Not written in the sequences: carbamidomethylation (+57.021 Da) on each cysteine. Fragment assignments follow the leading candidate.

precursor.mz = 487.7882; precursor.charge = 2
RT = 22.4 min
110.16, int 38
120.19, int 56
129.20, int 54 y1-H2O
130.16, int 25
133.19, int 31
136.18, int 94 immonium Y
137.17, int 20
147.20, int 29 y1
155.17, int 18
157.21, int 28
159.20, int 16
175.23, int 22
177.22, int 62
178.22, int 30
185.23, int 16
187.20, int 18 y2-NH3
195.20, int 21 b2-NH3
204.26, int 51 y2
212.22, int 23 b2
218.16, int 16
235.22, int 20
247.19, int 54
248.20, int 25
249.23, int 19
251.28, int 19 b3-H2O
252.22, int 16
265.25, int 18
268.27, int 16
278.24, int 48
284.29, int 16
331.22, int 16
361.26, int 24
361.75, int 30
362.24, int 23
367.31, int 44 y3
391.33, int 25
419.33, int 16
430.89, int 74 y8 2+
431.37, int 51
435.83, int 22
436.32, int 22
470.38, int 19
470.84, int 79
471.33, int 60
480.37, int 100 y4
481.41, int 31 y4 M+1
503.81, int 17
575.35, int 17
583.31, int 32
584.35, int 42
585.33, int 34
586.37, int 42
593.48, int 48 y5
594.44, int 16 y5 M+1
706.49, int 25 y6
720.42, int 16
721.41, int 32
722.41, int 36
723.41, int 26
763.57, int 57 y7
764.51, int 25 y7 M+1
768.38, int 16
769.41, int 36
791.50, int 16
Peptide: NPGLILYGK, probability 99%
Mods: none
Calculated mass: 973.5597 Da
Intensity explained: 35%
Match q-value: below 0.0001
Species: Nitrosopumilus maritimus
Neutral mass: 973.562 Da
Order taken from the database: none

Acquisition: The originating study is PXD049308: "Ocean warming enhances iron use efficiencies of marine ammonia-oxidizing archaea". The sample was obtained from Nitrosopumilus maritimus SCM1. Sample conditions: strain: SCM1; material: whole cells; medium: trace metal clean medium with 1 mM ammonia. The digesting enzyme was trypsin. Spectra were acquired on Orbitrap Fusion. Fragment tolerance: 0.5 m/z.